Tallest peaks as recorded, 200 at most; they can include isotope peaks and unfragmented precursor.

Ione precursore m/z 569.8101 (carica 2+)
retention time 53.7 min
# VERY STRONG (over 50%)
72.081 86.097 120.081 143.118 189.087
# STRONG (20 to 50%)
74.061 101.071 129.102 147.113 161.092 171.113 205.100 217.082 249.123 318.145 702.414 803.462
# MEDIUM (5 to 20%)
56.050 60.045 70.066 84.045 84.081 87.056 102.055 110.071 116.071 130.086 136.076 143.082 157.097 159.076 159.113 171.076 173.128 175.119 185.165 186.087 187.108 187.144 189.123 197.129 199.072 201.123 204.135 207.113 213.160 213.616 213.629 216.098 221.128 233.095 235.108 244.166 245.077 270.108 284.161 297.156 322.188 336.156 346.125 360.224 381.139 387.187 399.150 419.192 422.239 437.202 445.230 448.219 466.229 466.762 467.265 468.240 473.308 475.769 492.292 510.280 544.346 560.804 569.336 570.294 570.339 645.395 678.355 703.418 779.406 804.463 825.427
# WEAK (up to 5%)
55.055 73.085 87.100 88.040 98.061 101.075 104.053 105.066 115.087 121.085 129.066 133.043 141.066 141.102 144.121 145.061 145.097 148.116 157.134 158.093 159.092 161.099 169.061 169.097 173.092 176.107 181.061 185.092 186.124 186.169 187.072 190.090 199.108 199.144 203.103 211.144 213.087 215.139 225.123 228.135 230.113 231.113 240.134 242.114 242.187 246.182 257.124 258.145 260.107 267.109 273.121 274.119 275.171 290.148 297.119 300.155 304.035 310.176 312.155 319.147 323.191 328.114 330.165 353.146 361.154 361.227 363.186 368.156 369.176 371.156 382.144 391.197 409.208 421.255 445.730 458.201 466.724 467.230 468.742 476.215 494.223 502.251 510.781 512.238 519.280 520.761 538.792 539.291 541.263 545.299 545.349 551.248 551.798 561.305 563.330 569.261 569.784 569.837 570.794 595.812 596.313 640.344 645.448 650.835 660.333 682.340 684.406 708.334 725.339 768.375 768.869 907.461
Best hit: TSFTGTAINVK, 99%
Modified residues: none
Monoisotopic mass: 1137.6030 Da
Mass error: +2.3 ppm
Intensity explained: 49%
Bonds covered: 10 of 10
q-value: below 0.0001
Source protein: Oxysterol binding protein (CNAG_06594, J9VTG0)
Residues: 181-191
Protein's organism: Cryptococcus neoformans
Precursor neutral mass: 1137.606 Da
Order not fixed by the main ion series: none
Matched peaks: 147.11: y1, 246.18: y2, 360.22: y3, 473.31: y4, 544.35: y5, 645.40: y6, 702.41: y7, 803.46: y8, 475.77: y9 2+, 519.28: y10 2+, 189.09: b2, 336.16: b3, 437.20: b4, 494.22: b5, 129.10: y1-H2O, 130.09: y1-NH3, 684.41: y7-H2O, 466.76: y9-H2O 2+, 510.28: y10-H2O 2+, 171.08: b2-H2O, 318.15: b3-H2O, 419.19: b4-H2O, 476.22: b5-H2O, 74.06: a1, 161.09: a2, 409.21: a4, 466.23: a5, 560.80: precursor-H2O 2+, 141.07: internal-TG-H2O, 145.10: internal-TA-CO, 159.08: internal-TG, 173.09: internal-TA, 207.11: internal-SF-CO, 221.13: internal-FT-CO, 228.14: internal-IN, 230.11: internal-GTA, 231.11: internal-FT-H2O, 235.11: internal-SF, 249.12: internal-FT, 60.05: imm S, 72.08: imm V, 84.08: imm K-NH3, 86.10: imm L/I, 87.06: imm N, 120.08: imm F, 73.09: imm V isotope, 87.10: imm L/I isotope, 121.09: imm F isotope, 148.12: y1 isotope, 190.09: b2 isotope, 319.15: b3-H2O isotope, 361.23: y3 isotope, 467.23: a5 isotope, 467.27: y9-H2O 2+ isotope, 510.78: y10-H2O 2+ isotope, 545.35: y5 isotope, 561.31: precursor-H2O 2+ isotope, 703.42: y7 isotope, 804.46: y8 isotope

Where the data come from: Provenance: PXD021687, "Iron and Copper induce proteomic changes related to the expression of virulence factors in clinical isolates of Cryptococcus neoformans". Sample from Cryptococcus neoformans VNI. Conditions of this sample: strain: clinical isolate 2807 (VNI); material: cytoplasmic protein extract of yeast cells; medium: minimal medium. Protease: trypsin. The instrument used was Q Exactive HF.